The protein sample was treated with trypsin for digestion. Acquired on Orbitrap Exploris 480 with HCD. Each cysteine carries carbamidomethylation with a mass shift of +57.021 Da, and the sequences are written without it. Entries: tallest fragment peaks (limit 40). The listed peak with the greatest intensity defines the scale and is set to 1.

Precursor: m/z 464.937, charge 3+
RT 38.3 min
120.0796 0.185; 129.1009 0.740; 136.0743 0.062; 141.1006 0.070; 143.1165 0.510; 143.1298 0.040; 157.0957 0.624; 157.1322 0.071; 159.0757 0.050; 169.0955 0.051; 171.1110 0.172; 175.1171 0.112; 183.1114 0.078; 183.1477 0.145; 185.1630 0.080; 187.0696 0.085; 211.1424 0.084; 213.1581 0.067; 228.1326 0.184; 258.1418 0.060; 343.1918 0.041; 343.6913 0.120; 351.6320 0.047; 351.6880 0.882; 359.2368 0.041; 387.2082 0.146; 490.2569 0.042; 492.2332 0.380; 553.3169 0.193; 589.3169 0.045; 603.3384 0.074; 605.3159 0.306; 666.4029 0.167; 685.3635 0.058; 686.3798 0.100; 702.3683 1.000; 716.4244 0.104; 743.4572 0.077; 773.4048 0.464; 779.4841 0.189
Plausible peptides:
#1 GLGETGVLLGHALR	confident
Modifications: none | Molecular formula: C61H105N19O18 | Monoisotopic mass: 1391.7885 Da | Explained intensity: 21% | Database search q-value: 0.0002 | Order not fixed by the main ion series: G1-L2, E4-V7, G10-H11, A12-L13
Explained peaks: {"a2": 143.1165, "b2": 171.1110, "y1": 175.1171, "b3": 228.1326, "internal TGV": 258.1418, "y3": 359.2368, "y5": 553.3169, "y12-NH3(2+)": 603.3384, "y6": 666.4029, "y7": 779.4841}